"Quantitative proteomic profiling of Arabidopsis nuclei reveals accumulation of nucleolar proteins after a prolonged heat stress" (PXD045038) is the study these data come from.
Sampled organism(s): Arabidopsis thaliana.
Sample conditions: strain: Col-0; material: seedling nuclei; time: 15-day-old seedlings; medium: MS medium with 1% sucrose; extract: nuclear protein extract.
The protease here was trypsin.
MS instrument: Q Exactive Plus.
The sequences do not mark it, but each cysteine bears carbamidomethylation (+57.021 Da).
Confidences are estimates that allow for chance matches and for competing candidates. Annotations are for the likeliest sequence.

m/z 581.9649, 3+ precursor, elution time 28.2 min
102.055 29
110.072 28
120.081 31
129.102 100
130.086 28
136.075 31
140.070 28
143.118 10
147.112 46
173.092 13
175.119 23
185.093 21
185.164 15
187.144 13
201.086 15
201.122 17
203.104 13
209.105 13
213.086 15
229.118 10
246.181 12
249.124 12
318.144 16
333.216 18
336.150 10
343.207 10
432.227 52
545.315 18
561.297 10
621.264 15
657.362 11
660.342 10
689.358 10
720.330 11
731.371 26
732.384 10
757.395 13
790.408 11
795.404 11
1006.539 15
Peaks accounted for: a1 at 102.055; H immonium at 110.072; F immonium at 120.081; y1-H2O at 129.102; y1-NH3 at 130.086; y1 at 147.112; TA internal at 173.092; AE internal at 201.086; DL-CO internal at 201.122; a2 at 203.104; AH internal at 209.105; b2-H2O at 213.086; DL internal at 229.118; y3-NH3 at 318.144; y4 at 432.227; y5 at 545.315; b6-H2O at 621.264; y12 2+ at 657.362; y6 at 660.342; b7-H2O at 720.330; y7 at 731.371; y14 2+ at 757.395; y9 at 1006.539
Candidates:
- ETAEAHVFKADLPGMK: secure
Chemical formula: C77H122N20O24S; Precursor mass error: +3.8 ppm; Bond coverage: 8 of 15; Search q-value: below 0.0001; Precursor neutral mass: 1742.873 Da